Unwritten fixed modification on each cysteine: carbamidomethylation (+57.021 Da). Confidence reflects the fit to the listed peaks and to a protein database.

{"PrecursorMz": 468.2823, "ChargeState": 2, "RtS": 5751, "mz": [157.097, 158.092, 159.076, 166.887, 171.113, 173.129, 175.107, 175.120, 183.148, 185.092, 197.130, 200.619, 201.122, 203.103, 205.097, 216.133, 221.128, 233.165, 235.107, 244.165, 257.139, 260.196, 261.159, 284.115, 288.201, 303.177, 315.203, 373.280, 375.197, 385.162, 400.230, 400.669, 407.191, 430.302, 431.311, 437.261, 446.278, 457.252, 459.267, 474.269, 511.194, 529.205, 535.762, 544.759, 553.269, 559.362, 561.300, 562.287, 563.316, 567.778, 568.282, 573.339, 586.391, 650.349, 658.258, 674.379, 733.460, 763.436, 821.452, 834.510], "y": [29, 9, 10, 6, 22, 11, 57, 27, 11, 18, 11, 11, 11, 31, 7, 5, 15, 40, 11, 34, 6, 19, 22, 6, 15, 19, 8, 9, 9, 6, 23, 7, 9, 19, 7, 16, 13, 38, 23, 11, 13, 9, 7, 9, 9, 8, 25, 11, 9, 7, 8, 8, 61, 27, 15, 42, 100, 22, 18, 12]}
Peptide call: TTFGVGLLK, almost certain
Molecular formula: C44H74N10O12
Intensity explained: 31%
Bond coverage: 7 of 8
Species: Aquifex aeolicus
Neutral mass: 934.550 Da
Residues whose order the peaks leave open: L8-K9
Fragment matches: 175.11 is a2, 185.09 is b2-H2O, 203.10 is b2, 260.20 is y2, 373.28 is y3, 407.19 is b4, 430.30 is y4, 586.39 is y6, 733.46 is y7, 834.51 is y8
Looks chimeric with: GLLSTFAPK [z=2] - 171.11 is b2, 244.17 is y2, 315.20 is y3, 563.32 is y5, 650.35 is y6, 763.44 is y7

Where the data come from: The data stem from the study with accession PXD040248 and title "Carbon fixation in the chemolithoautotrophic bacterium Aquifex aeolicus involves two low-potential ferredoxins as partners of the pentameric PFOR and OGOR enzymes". Taxon: Aquifex aeolicus. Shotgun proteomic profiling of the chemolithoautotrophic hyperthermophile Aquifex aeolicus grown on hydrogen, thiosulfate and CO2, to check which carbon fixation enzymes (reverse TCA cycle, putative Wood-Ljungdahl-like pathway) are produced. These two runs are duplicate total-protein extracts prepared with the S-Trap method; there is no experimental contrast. Cleavage enzyme: trypsin. Fragmentation: HCD; instrument: Q Exactive.